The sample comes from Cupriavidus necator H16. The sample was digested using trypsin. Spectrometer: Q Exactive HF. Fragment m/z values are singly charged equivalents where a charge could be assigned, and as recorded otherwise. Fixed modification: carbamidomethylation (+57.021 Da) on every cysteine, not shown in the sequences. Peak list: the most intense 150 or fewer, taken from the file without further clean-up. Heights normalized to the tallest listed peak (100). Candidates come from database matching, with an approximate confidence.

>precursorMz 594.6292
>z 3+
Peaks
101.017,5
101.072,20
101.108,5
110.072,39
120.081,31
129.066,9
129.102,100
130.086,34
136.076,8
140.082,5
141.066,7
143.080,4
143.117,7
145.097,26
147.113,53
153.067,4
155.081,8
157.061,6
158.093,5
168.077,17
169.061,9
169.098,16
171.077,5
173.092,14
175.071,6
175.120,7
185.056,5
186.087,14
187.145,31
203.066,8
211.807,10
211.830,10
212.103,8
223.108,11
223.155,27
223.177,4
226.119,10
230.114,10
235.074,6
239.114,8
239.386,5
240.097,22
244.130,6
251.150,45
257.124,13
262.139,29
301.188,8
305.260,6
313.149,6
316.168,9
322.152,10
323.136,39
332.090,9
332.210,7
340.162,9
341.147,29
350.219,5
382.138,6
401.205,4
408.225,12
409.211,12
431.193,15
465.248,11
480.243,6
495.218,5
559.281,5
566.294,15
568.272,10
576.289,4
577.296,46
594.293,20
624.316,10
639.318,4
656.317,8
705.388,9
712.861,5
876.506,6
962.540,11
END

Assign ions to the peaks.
[(147.113, "y(1) +K"), (262.139, "y(2) +D"), (409.211, "y(3) +F"), (480.243, "y(4) +A"), (577.296, "y(5) +P"), (705.388, "y(6) +K"), (962.540, "y(9) +SGL"), (656.317, "y(12)(2+) +DSM(+15.99)"), (712.861, "y(13)(2+) +L"), (186.087, "b(2) +QG"), (257.124, "b(3) +A"), (129.102, "y(1)-18"), (130.086, "y(1)-17"), (244.130, "y(2)-18"), (559.281, "y(5)-18"), (624.316, "y(12)-64(2+)"), (168.077, "b(2)-18"), (169.061, "b(2)-17"), (239.114, "b(3)-18"), (240.097, "b(3)-17"), (340.162, "b(4)-18"), (341.147, "b(4)-17"), (568.272, "b(6)-18"), (101.072, "a(1)"), (158.093, "a(2)"), (212.103, "GAT-18 internal"), (230.114, "GAT internal"), (401.205, "ATLD internal"), (431.193, "PAFD internal"), (101.108, "K immonium"), (120.081, "F immonium")]

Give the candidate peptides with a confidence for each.
QGATLDSM(+15.99)SGLKPAFDK (0.99)

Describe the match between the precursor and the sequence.
Taking 594.6295 as the calculated m/z, the error equals -0.4 ppm.

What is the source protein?
Acetyl-CoA acetyltransferase (phaA, P14611), residues 222 to 238.

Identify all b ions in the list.
b2 and b3.